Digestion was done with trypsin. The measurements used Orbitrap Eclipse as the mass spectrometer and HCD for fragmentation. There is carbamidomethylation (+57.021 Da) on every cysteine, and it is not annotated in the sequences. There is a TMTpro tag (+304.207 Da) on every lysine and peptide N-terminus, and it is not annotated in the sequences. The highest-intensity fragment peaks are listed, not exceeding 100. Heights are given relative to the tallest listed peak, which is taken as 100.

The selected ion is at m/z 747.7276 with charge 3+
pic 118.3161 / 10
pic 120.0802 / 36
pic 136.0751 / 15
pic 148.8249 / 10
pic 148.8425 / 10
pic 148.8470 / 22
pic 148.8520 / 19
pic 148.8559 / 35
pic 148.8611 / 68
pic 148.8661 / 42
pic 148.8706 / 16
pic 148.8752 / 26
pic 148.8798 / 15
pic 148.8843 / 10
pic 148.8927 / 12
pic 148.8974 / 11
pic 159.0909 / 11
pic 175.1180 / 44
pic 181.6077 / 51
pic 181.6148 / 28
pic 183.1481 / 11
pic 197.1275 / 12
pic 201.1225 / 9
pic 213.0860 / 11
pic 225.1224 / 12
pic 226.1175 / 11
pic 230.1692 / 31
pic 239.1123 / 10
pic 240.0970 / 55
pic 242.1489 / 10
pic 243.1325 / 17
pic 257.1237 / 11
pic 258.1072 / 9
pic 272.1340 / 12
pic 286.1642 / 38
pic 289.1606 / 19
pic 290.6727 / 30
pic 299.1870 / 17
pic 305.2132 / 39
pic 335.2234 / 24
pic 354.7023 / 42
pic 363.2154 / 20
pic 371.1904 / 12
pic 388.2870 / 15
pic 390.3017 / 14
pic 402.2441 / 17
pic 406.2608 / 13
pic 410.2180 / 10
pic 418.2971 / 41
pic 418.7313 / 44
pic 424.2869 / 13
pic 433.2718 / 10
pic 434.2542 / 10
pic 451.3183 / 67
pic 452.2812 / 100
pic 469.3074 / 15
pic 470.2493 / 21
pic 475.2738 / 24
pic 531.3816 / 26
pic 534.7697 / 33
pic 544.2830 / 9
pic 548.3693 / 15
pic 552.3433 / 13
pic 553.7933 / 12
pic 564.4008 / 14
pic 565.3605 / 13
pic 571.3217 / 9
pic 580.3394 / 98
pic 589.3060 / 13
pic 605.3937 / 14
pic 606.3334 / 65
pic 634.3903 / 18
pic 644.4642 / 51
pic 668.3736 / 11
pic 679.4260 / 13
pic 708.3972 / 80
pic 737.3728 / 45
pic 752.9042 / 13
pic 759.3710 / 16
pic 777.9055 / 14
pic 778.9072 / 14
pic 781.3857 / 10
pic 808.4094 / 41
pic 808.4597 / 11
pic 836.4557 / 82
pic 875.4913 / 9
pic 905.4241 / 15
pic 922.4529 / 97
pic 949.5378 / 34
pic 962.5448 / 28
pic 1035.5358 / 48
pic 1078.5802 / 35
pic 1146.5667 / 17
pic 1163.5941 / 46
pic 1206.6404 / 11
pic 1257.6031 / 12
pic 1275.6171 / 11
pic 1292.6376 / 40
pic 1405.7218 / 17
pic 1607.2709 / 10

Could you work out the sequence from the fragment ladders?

The 3+ precursor at m/z 747.7276 corresponds to a neutral mass of 2240.161 Da.

y ions, from the C-terminus, starting at water plus a proton (19.018):
y1 175.1180: +156.1002 = R
y2 289.1606: +114.0426 = N
y3 402.2441: +113.0835 = L/I
y5 606.3334: +204.0893 = a mass that would fit F + G
y6 737.3728: +131.0394 = M
y7 808.4094: +71.0366 = A
y8 922.4529: +114.0435 = N
y9 1035.5358: +113.0829 = L/I
y10 1163.5941: +128.0583 = Q
y11 1292.6376: +129.0435 = E
y12 1405.7218: +113.0842 = L/I
From the last y ion to the intact peptide (MH+): 835.45 = a stretch of undetermined residues

Take a proton (1.007) as the start and read the b series from the N-terminus:
b1 452.2812: +451.2739 = F with the terminal +304.21
b2 580.3394: +128.0582 = Q
b3 708.3972: +128.0578 = Q
b4 836.4557: +128.0585 = Q
b5 949.5378: +113.0821 = L/I
b6 1078.5802: +129.0424 = E
b7 1206.6404: +128.0602 = Q

Result: FQQQLEQLNAM[204.0893 Da]LNR, incomplete where a mass is shown. Each L may be isoleucine.

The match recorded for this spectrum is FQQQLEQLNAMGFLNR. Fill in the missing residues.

204.0893 = GF (calculated 204.090)
Calculated mass 2240.170 Da; observed 2240.161 Da.

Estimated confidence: confident, 99%
Fragment ions: b1 452.2812, b2 580.3394, y8 922.4529, b4 836.4557, b3 708.3972, y5 606.3334, internal EQ-18 240.0970, y9 1035.5358, y10 1163.5941, y6 737.3728, y1 175.1180, y7 808.4094, y11 1292.6376, tag ion 305.2132, F immonium 120.0802, b6 1078.5802, b5 949.5378, y2 289.1606, y10-17 1146.5667, internal LE 243.1325, y12 1405.7218, y3 402.2441, y8-17 905.4241, a1 424.2869, a2 552.3433, y5-17 589.3060, y2-17 272.1340, internal QLE 371.1904, internal LE-18 225.1224, y11-17 1275.6171, b7 1206.6404, a4 808.4597, internal QQ 257.1237, internal QL 242.1489, internal EQ 258.1072